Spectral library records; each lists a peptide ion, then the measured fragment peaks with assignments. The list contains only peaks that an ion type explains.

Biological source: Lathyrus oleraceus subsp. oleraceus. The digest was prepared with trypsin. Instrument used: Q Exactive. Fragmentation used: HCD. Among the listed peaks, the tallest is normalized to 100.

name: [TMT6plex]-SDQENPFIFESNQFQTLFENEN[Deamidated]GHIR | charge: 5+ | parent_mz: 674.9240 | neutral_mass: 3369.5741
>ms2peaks
110.071 [6] [H immonium]
120.081 [100] [F immonium]
175.119 [16] [y1]
195.087 [7] [internal GH]
202.082 [5] [internal SN]
212.103 [8] [internal NP]
217.133 [21] [internal PF-CO]
230.170 [6] [whole tag]
233.165 [10] [internal FI-CO]
244.093 [5] [internal DQ]
245.128 [16] [internal PF]
249.123 [13] [internal FE-CO]
261.160 [6] [internal FI]
276.134 [6] [internal QF]
277.118 [12] [internal FE]
288.203 [7] [y2]
317.202 [6] [b1]
358.212 [6] [internal PFI]
432.229 [27] [b2]
465.257 [5] [y4-NH3]
482.283 [50] [y4]
560.287 [20] [b3]
597.310 [20] [y5]
661.335 [8] [a4]
689.330 [34] [b4]
726.355 [7] [y6]
775.377 [8] [a5]
786.346 [6] [b5-NH3]
803.373 [48] [b5]
840.395 [14] [y7]
969.439 [10] [y8]
1047.493 [7] [b7]
1116.501 [10] [y9]
//
Conf.: confident, 99%

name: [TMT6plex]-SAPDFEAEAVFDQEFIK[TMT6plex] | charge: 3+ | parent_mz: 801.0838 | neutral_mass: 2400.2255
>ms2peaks
120.081 [83] [F immonium]
173.092 [6] [internal EA-CO]
183.076 [5] [internal EA-H2O]
201.087 [39] [internal EA]
213.087 [5] [internal PD]
230.170 [49] [whole tag]
235.108 [6] [internal DF-CO]
244.093 [12] [internal DQ]
258.108 [8] [internal QE]
263.102 [9] [internal DF]
277.118 [19] [internal FE]
317.202 [14] [b1]
360.244 [8] [a2]
373.135 [7] [internal DQE]
376.275 [98] [y1]
388.239 [37] [b2]
391.161 [5] [internal FDQ]
489.359 [39] [y2]
600.319 [100] [b4]
636.428 [32] [y3]
747.387 [55] [b5]
765.470 [12] [y4]
848.432 [7] [a6]
876.430 [56] [b6]
876.507 [8] [y5-NH3]
893.530 [10] [y5]
947.466 [17] [b7]
1008.554 [7] [y6]
1076.511 [16] [b8]
1147.546 [14] [b9]
1155.622 [5] [y7]
1156.632 [5] [y7 isotope]
1246.613 [5] [b10]
//
Conf.: confident, 99%

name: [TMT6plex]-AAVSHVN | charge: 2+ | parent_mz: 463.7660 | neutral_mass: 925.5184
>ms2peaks
110.072 [100] [H immonium]
133.061 [9] [y1]
197.103 [5] [internal SH-CO]
207.088 [1] [internal SH-H2O]
209.140 [3] [internal HV-CO]
215.102 [2] [y2-NH3]
225.098 [3] [internal SH]
230.170 [9] [whole tag]
232.129 [2] [y2]
237.135 [2] [internal HV]
273.212 [5] [a1]
301.207 [12] [b1]
324.167 [1] [internal VSH]
339.200 [4] [b5-H2O++]
344.249 [6] [a2]
348.206 [4] [b5++]
369.188 [1] [y3]
372.244 [32] [b2]
443.318 [9] [a3]
471.313 [42] [b3]
530.350 [7] [a4]
540.334 [26] [b4-H2O]
558.345 [67] [b4]
667.409 [3] [a5]
677.393 [1] [b5-H2O]
695.404 [2] [b5]
//
Conf.: confident, 99%

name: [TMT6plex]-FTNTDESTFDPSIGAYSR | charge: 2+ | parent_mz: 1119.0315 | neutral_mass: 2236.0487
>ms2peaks
112.087 [3] [R-NH3 immonium]
120.081 [6] [F immonium]
136.076 [11] [Y immonium]
157.097 [4] [internal PS-CO]
158.092 [8] [y1-NH3]
167.082 [4] [internal PS-H2O]
175.119 [17] [y1]
185.092 [10] [internal PS]
216.098 [4] [internal TN]
230.170 [68] [whole tag]
242.150 [4] [internal IGA]
245.124 [9] [y2-NH3]
251.102 [3] [internal YS]
262.151 [4] [y2]
349.244 [14] [a1]
355.197 [4] [internal PSIG]
377.238 [20] [b1]
408.187 [5] [y3-NH3]
426.234 [4] [internal PSIGA]
450.292 [5] [a2]
478.287 [10] [b2]
496.251 [3] [y4]
536.244 [3] [y5-NH3]
553.274 [4] [y5]
592.327 [10] [b3]
808.404 [19] [b5]
832.431 [7] [y8-H2O]
833.419 [7] [y8-NH3]
850.442 [100] [y8]
937.447 [5] [b6]
1024.480 [5] [b7]
1107.519 [3] [b8-H2O]
1387.624 [5] [b10]
//
Conf.: confident, 99%